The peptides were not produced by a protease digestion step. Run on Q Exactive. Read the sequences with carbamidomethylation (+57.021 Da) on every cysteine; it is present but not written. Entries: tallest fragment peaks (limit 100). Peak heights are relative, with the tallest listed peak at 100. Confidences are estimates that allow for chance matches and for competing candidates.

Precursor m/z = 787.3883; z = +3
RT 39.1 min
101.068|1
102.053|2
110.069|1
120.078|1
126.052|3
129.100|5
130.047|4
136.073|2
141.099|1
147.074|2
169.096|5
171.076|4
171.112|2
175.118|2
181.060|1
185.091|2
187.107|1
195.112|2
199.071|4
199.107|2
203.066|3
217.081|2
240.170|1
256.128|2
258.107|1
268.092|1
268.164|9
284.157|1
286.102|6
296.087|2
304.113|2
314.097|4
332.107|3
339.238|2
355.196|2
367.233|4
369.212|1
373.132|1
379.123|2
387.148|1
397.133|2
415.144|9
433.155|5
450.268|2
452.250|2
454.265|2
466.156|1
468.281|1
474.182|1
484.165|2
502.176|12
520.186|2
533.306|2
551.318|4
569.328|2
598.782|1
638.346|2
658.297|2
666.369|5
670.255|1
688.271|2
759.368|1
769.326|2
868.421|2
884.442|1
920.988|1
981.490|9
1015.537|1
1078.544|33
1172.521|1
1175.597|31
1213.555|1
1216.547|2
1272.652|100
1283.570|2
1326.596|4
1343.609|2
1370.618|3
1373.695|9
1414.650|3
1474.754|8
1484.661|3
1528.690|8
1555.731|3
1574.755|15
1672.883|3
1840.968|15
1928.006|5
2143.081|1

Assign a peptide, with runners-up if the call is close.
[Acetyl]-SSDTSPAVVTTPPPPSMPHKER
Match confidence: 0.99

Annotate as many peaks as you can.
175.118 = y1 +R; 666.369 = y5; 884.442 = y7 +SM; 981.490 = y8 +P; 1078.544 = y9 +P; 1175.597 = y10 +P; 1272.652 = y11 +P; 1373.695 = y12 +T; 1474.754 = y13 +T; 1672.883 = y15 +VV; 1840.968 = y17 +PA; 920.988 = y17(2+); 1928.006 = y18 +S; 130.047 = b1 +[Acetyl]-S; 217.081 = b2 +S; 332.107 = b3 +D; 433.155 = b4 +T; 520.186 = b5 +S; 688.271 = b7 +PA; 199.071 = b2-18; 314.097 = b3-18; 415.144 = b4-18; 502.176 = b5-18; 102.053 = a1; 304.113 = a3; 169.096 = internal-PA; 171.112 = internal-AV; 185.091 = internal-SP; 195.112 = internal-PP; 199.107 = internal-TP; 203.066 = internal-SD; 256.128 = internal-SPA; 268.164 = internal-PAV; 355.196 = internal-SPAV; 367.233 = internal-PAVV; 468.281 = internal-PAVVT; 569.328 = internal-PAVVTT; 110.069 = immonium H